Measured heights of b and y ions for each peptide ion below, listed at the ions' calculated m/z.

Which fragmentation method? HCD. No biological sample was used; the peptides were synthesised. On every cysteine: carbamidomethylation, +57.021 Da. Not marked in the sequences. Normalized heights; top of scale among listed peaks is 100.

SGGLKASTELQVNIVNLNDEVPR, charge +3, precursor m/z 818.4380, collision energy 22
Masse 272.172 Int. 93 [y2]
Masse 315.166 Int. 3 [b4]
Masse 371.240 Int. 17 [y3]
Masse 416.214 Int. 4 [b9^2]
Masse 443.261 Int. 4 [b5]
Masse 472.756 Int. 15 [b10^2]
Masse 478.743 Int. 6 [y8^2]
Masse 500.283 Int. 5 [y4]
Masse 514.298 Int. 5 [b6]
Masse 528.278 Int. 13 [y9^2]
Masse 536.785 Int. 57 [b11^2]
Masse 584.820 Int. 5 [y10^2]
Masse 586.320 Int. 44 [b12^2]
Masse 601.330 Int. 3 [b7]
Masse 615.310 Int. 9 [y5]
Masse 641.841 Int. 6 [y11^2]
Masse 643.341 Int. 67 [b13^2]
Masse 691.375 Int. 21 [y12^2]
Masse 699.883 Int. 100 [b14^2]
Masse 702.378 Int. 3 [b8]
Masse 729.353 Int. 46 [y6]
Masse 749.417 Int. 24 [b15^2]
Masse 806.439 Int. 11 [b16^2]
Masse 831.421 Int. 25 [b9]
Masse 842.437 Int. 24 [y7]
Masse 862.981 Int. 25 [b17^2]
Masse 944.505 Int. 18 [b10]
Masse 956.480 Int. 74 [y8]
Masse 977.516 Int. 4 [b19^2]
Masse 1042.037 Int. 11 [b20^2]
Masse 1055.548 Int. 86 [y9]
Masse 1072.563 Int. 21 [b11]
Masse 1091.571 Int. 12 [b21^2]
Masse 1168.632 Int. 12 [y10]
Masse 1171.632 Int. 13 [b12]
Masse 1282.675 Int. 25 [y11]
Masse 1285.675 Int. 8 [b13]
Masse 1381.743 Int. 7 [y12]
Masse 1398.759 Int. 6 [b14]
Masse 1497.827 Int. 4 [b15]

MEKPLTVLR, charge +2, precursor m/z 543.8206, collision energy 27
Masse 175.119 Int. 5 [y1]
Masse 261.090 Int. 12 [b2]
Masse 288.203 Int. 1 [y2]
Masse 349.732 Int. 3 [y6^2]
Masse 387.271 Int. 1 [y3]
Masse 389.185 Int. 6 [b3]
Masse 413.779 Int. 38 [y7^2]
Masse 456.765 Int. 1 [b8^2]
Masse 478.300 Int. 4 [y8^2]
Masse 486.238 Int. 1 [b4]
Masse 488.319 Int. 3 [y4]
Masse 599.322 Int. 1 [b5]
Masse 601.403 Int. 3 [y5]
Masse 698.456 Int. 100 [y6]
Masse 700.370 Int. 1 [b6]
Masse 799.438 Int. 1 [b7]
Masse 826.551 Int. 11 [y7]
Masse 912.522 Int. 1 [b8]
Masse 955.594 Int. 4 [y8]

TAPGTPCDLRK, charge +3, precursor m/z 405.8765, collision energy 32
Masse 147.113 Int. 87 [y1]
Masse 173.092 Int. 42 [b2]
Masse 394.708 Int. 100 [y6^2]
Masse 416.298 Int. 33 [y3]
Masse 473.742 Int. 18 [y8^2]
Masse 522.269 Int. 18 [y9^2]
Masse 691.356 Int. 15 [y5]
Masse 788.408 Int. 62 [y6]
Masse 946.477 Int. 28 [y8]

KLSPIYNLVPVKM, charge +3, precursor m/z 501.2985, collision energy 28
Masse 150.058 Int. 2 [y1]
Masse 213.639 Int. 1 [b4^2]
Masse 237.641 Int. 16 [y4^2]
Masse 242.186 Int. 2 [b2]
Masse 270.181 Int. 1 [b5^2]
Masse 278.153 Int. 31 [y2]
Masse 287.175 Int. 4 [y5^2]
Masse 329.218 Int. 5 [b3]
Masse 351.713 Int. 3 [b6^2]
Masse 377.222 Int. 3 [y3]
Masse 400.739 Int. 1 [y7^2]
Masse 408.734 Int. 14 [b7^2]
Masse 426.271 Int. 3 [b4]
Masse 465.276 Int. 13 [b8^2]
Masse 474.274 Int. 100 [y4]
Masse 482.270 Int. 1 [y8^2]
Masse 514.811 Int. 1 [b9^2]
Masse 539.355 Int. 20 [b5]
Masse 563.337 Int. 1 [b10^2]
Masse 573.343 Int. 17 [y5]
Masse 587.339 Int. 1 [y10^2]
Masse 686.427 Int. 3 [y6]
Masse 702.419 Int. 8 [b6]
Masse 800.470 Int. 4 [y7]
Masse 816.461 Int. 23 [b7]
Masse 929.545 Int. 21 [b8]
Masse 963.533 Int. 1 [y8]
Masse 1028.614 Int. 2 [b9]

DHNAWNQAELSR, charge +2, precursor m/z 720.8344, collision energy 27
Masse 175.119 Int. 5 [y1]
Masse 253.093 Int. 100 [b2]
Masse 262.151 Int. 8 [y2]
Masse 367.136 Int. 35 [b3]
Masse 375.235 Int. 12 [y3]
Masse 438.173 Int. 40 [b4]
Masse 502.251 Int. 1 [y8^2]
Masse 504.278 Int. 8 [y4]
Masse 533.720 Int. 1 [b9^2]
Masse 575.315 Int. 12 [y5]
Masse 594.791 Int. 1 [y10^2]
Masse 624.253 Int. 13 [b5]
Masse 663.321 Int. 28 [y11^2]
Masse 738.295 Int. 6 [b6]
Masse 817.416 Int. 43 [y7]
Masse 866.354 Int. 5 [b7]
Masse 937.391 Int. 4 [b8]
Masse 1003.496 Int. 52 [y8]
Masse 1066.434 Int. 5 [b9]
Masse 1074.533 Int. 40 [y9]
Masse 1179.518 Int. 3 [b10]
Masse 1188.576 Int. 61 [y10]
Masse 1266.550 Int. 1 [b11]

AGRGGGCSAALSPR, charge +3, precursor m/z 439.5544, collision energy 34
Masse 129.066 Int. 8 [b2]
Masse 175.119 Int. 34 [y1]
Masse 272.166 Int. 19 [y5^2]
Masse 272.172 Int. 19 [y2]
Masse 308.635 Int. 8 [b7^2]
Masse 359.204 Int. 63 [y3]
Masse 456.231 Int. 18 [b6]
Masse 472.288 Int. 80 [y4]
Masse 523.246 Int. 7 [b12^2]
Masse 543.325 Int. 100 [y5]
Masse 614.362 Int. 29 [y6]
Masse 616.262 Int. 12 [b7]
Masse 701.394 Int. 10 [y7]
Masse 703.294 Int. 27 [b8]
Masse 774.331 Int. 12 [b9]
Masse 845.368 Int. 8 [b10]

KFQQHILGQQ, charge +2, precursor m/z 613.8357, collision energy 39
Masse 147.076 Int. 100 [y1]
Masse 275.135 Int. 4 [y2]
Masse 276.171 Int. 5 [b2]
Masse 332.156 Int. 4 [y3]
Masse 335.177 Int. 19 [b5^2]
Masse 391.719 Int. 10 [b6^2]
Masse 404.229 Int. 4 [b3]
Masse 445.241 Int. 2 [y4]
Masse 476.772 Int. 3 [b8^2]
Masse 532.288 Int. 4 [b4]
Masse 558.325 Int. 3 [y5]
Masse 669.347 Int. 45 [b5]
Masse 695.383 Int. 4 [y6]
Masse 782.431 Int. 16 [b6]
Masse 895.515 Int. 7 [b7]
Masse 952.536 Int. 3 [b8]
Masse 1098.569 Int. 3 [y9]

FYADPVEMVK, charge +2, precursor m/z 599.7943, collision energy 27
Masse 147.113 Int. 5 [y1]
Masse 246.181 Int. 1 [y2]
Masse 311.139 Int. 37 [b2]
Masse 351.696 Int. 3 [y6^2]
Masse 377.222 Int. 5 [y3]
Masse 382.176 Int. 7 [b3]
Masse 497.203 Int. 6 [b4]
Masse 506.264 Int. 4 [y4]
Masse 526.260 Int. 4 [y9^2]
Masse 605.333 Int. 2 [y5]
Masse 702.385 Int. 59 [y6]
Masse 817.412 Int. 24 [y7]
Masse 888.450 Int. 100 [y8]
Masse 953.407 Int. 2 [b8]
Masse 1051.513 Int. 16 [y9]

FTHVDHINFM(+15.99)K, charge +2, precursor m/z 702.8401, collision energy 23
Masse 147.113 Int. 8 [y1]
Masse 294.148 Int. 10 [y2]
Masse 386.182 Int. 26 [b3]
Masse 441.217 Int. 7 [y3]
Masse 485.251 Int. 23 [b4]
Masse 555.260 Int. 23 [y4]
Masse 556.270 Int. 8 [b9^2]
Masse 578.782 Int. 100 [y9^2]
Masse 600.278 Int. 20 [b5]
Masse 629.306 Int. 12 [y10^2]
Masse 629.787 Int. 32 [b10^2]
Masse 668.344 Int. 7 [y5]
Masse 737.337 Int. 8 [b6]
Masse 805.403 Int. 21 [y6]
Masse 850.421 Int. 17 [b7]
Masse 920.429 Int. 35 [y7]
Masse 964.464 Int. 8 [b8]
Masse 1019.498 Int. 23 [y8]
Masse 1111.532 Int. 7 [b9]
Masse 1156.557 Int. 5 [y9]
Masse 1258.567 Int. 8 [b10]

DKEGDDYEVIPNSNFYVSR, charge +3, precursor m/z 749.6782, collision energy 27
Masse 175.119 Int. 3 [y1]
Masse 244.129 Int. 2 [b2]
Masse 262.151 Int. 4 [y2]
Masse 361.219 Int. 4 [y3]
Masse 373.172 Int. 1 [b3]
Masse 412.159 Int. 1 [b7^2]
Masse 476.680 Int. 9 [b8^2]
Masse 524.283 Int. 10 [y4]
Masse 526.214 Int. 6 [b9^2]
Masse 542.265 Int. 100 [y9^2]
Masse 545.220 Int. 2 [b5]
Masse 598.807 Int. 7 [y10^2]
Masse 660.247 Int. 3 [b6]
Masse 671.351 Int. 7 [y5]
Masse 785.394 Int. 4 [y6]
Masse 823.310 Int. 4 [b7]
Masse 872.426 Int. 12 [y7]
Masse 952.353 Int. 30 [b8]
Masse 986.469 Int. 10 [y8]
Masse 1051.422 Int. 47 [b9]
Masse 1066.500 Int. 7 [y18^2]
Masse 1083.522 Int. 83 [y9]
Masse 1164.505 Int. 22 [b10]
Masse 1196.606 Int. 3 [y10]

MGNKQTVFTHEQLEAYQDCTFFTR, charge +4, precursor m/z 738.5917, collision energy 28
Masse 175.119 Int. 8 [y1]
Masse 276.167 Int. 13 [y2]
Masse 285.655 Int. 4 [y4^2]
Masse 336.179 Int. 3 [y5^2]
Masse 416.195 Int. 6 [y6^2]
Masse 423.235 Int. 25 [y3]
Masse 505.586 Int. 3 [b13^3]
Masse 537.737 Int. 5 [y8^2]
Masse 548.600 Int. 8 [b14^3]
Masse 570.303 Int. 35 [y4]
Masse 572.279 Int. 4 [b15^3]
Masse 671.351 Int. 34 [y5]
Masse 701.333 Int. 14 [b12^2]
Masse 707.662 Int. 7 [b18^3]
Masse 757.875 Int. 19 [b13^2]
Masse 759.382 Int. 10 [b7]
Masse 764.685 Int. 4 [y18^3]
Masse 822.396 Int. 43 [b14^2]
Masse 831.382 Int. 23 [y6]
Masse 857.914 Int. 100 [b15^2]
Masse 939.446 Int. 25 [b16^2]
Masse 946.409 Int. 50 [y7]
Masse 1003.475 Int. 5 [b17^2]
Masse 1060.989 Int. 7 [b18^2]
Masse 1074.467 Int. 12 [y8]

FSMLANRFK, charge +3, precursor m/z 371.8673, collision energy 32
Masse 147.113 Int. 7 [y1]
Masse 235.108 Int. 8 [b2]
Masse 282.666 Int. 2 [y4^2]
Masse 294.181 Int. 6 [y2]
Masse 318.185 Int. 9 [y5^2]
Masse 366.148 Int. 1 [b3]
Masse 374.727 Int. 20 [y6^2]
Masse 440.247 Int. 6 [y7^2]
Masse 450.282 Int. 6 [y3]
Masse 483.763 Int. 4 [y8^2]
Masse 564.325 Int. 31 [y4]
Masse 635.362 Int. 100 [y5]
Masse 748.446 Int. 66 [y6]
Masse 820.413 Int. 1 [b7]
Masse 879.487 Int. 1 [y7]

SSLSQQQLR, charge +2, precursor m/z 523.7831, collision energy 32
Masse 175.071 Int. 16 [b2]
Masse 175.119 Int. 17 [y1]
Masse 288.155 Int. 6 [b3]
Masse 288.203 Int. 9 [y2]
Masse 336.693 Int. 4 [y5^2]
Masse 375.187 Int. 9 [b4]
Masse 380.209 Int. 7 [y6^2]
Masse 416.262 Int. 14 [y3]
Masse 436.751 Int. 15 [y7^2]
Masse 480.267 Int. 1 [y8^2]
Masse 503.246 Int. 1 [b5]
Masse 544.320 Int. 44 [y4]
Masse 631.305 Int. 1 [b6]
Masse 672.379 Int. 46 [y5]
Masse 759.411 Int. 100 [y6]
Masse 872.495 Int. 20 [y7]
Masse 959.527 Int. 1 [y8]

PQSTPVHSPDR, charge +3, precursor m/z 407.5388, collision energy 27
Masse 175.119 Int. 34 [y1]
Masse 226.119 Int. 38 [b2]
Masse 306.148 Int. 73 [y5^2]
Masse 313.151 Int. 5 [b3]
Masse 374.193 Int. 21 [b7^2]
Masse 387.199 Int. 55 [y3]
Masse 404.209 Int. 70 [y7^2]
Masse 414.198 Int. 32 [b4]
Masse 417.709 Int. 11 [b8^2]
Masse 454.733 Int. 9 [y8^2]
Masse 474.231 Int. 100 [y4]
Masse 498.249 Int. 38 [y9^2]
Masse 511.251 Int. 9 [b5]
Masse 562.278 Int. 20 [y10^2]
Masse 610.320 Int. 21 [b6]
Masse 611.290 Int. 55 [y5]
Masse 710.358 Int. 4 [y6]
Masse 807.411 Int. 23 [y7]